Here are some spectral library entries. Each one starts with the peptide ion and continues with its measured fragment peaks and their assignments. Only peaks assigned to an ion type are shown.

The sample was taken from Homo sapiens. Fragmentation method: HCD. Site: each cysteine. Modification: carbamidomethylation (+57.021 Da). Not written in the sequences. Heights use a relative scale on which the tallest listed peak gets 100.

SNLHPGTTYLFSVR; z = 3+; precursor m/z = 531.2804
'110.072','10' imm. H
'120.081','11' imm. F
'136.076','27' imm. Y
'175.120','8' y_1
'202.083','5' b_2
'233.166','5' int(LF-CO)
'249.161','7' int(YL-CO)
'251.150','4' int(LH)
'261.161','2' int(LF)
'274.188','5' y_2
'277.156','3' int(YL)
'361.221','35' y_3
'424.233','2' a_4
'452.226','7' b_4
'486.235','2' b_9 2+
'490.282','3' y_4-H2O
'491.265','3' y_4-NH3
'508.290','100' y_4
'621.374','40' y_5
'689.340','2' b_7-H2O
'707.348','2' b_7
'784.437','7' y_6
'790.386','9' b_8-H2O
'808.396','8' b_8
'953.452','7' b_9-H2O
'971.461','13' b_9
'1084.545','3' b_10
'1140.610','3' y_10
Chance of being right: 99%

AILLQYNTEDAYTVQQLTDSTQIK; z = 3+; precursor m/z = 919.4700
'201.123','29' int(TV)
'215.139','15' int(LT)
'228.134','15' int(VQ)
'242.150','25' int(LQ)
'260.196','25' y_2
'298.212','85' b_3
'355.236','14' int(LLQ)
'411.295','25' b_4
'489.301','13' y_4
'572.302','12' y_10-H2O 2+
'576.335','24' y_5
'691.359','32' y_6
'792.412','100' y_7
'905.495','79' y_8
'1016.523','26' y_9-NH3
'1033.560','56' y_9
'1144.583','66' y_10-NH3
'1232.612','32' b_11
'1260.664','13' y_11
'1361.708','14' y_12
Chance of being right: 99%

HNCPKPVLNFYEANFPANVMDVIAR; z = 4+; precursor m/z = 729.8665
'283.142','38' int(PAN)
'293.114','12' int(YE)
'412.142','12' b_3
'458.310','62' y_4
'522.257','13' b_9-NH3 2+
'543.300','9' y_10 2+
'573.338','38' y_5
'604.308','15' b_10 2+
'685.837','14' b_11 2+
'704.383','100' y_6
'750.363','16' b_12 2+
'785.888','21' b_13 2+
'786.382','24' b_13 2+ 13C
'803.450','15' y_7
'842.906','28' b_14 2+
'917.492','55' y_8
'988.520','30' y_9
'1060.539','27' b_9
'1085.582','74' y_10
Chance of being right: 99%

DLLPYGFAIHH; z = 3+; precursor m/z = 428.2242
'110.072','18' imm. H
'120.081','11' imm. F
'136.076','11' imm. Y
'156.077','29' y_1
'201.123','100' a_2
'229.118','31' b_2
'233.129','37' int(PY-CO)
'251.150','4' int(IH)
'261.123','9' int(PY)
'275.125','29' y_2-H2O
'293.136','14' y_2
'318.144','8' int(PYG)
'322.187','5' int(AIH)
'406.218','4' y_3
'471.235','9' y_8 2+
'477.258','6' y_4
'536.251','4' int(PYGFA)
'624.327','3' y_5
'649.335','4' int(PYGFAI)
'681.346','21' y_6
'844.410','10' y_7
Chance of being right: 99%